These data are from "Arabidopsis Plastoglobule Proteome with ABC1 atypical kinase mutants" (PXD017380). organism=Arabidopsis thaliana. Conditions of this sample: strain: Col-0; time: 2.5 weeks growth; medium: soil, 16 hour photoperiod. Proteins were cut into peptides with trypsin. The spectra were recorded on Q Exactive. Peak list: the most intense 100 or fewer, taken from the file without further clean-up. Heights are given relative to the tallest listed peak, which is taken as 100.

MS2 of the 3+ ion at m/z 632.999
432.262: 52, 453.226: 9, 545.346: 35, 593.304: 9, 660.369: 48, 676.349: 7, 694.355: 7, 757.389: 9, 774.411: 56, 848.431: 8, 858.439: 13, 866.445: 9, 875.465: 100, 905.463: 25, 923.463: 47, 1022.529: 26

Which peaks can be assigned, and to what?
y4	432.26
y5	545.35
y6	660.37
y7	774.41
y8	875.47
b5	593.30
b6	694.36
b8	866.45
b9	923.46
b10	1022.53
y7-NH3	757.39
y8-NH3	858.44
b6-H2O	676.35
b8-H2O	848.43
b9-H2O	905.46
b9-H2O++	453.23

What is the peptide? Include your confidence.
{"IVHNETATGVTNDISAVR": 0.99}

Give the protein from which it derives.
Serine--glyoxylate aminotransferase (AGT1, Q56YA5), residues 143 to 160; number of other genes with the same peptide: 1.

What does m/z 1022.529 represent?
The ion at m/z 1022.529 is b10, corresponding to the first 10 residues (IVHNETATGV), charge 1+.

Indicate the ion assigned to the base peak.
Ion: y8. m/z: 875.465. Corresponds to the last 8 residues (TNDISAVR), charge 1+.

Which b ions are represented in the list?
b5, b6, b8, b9 and b10.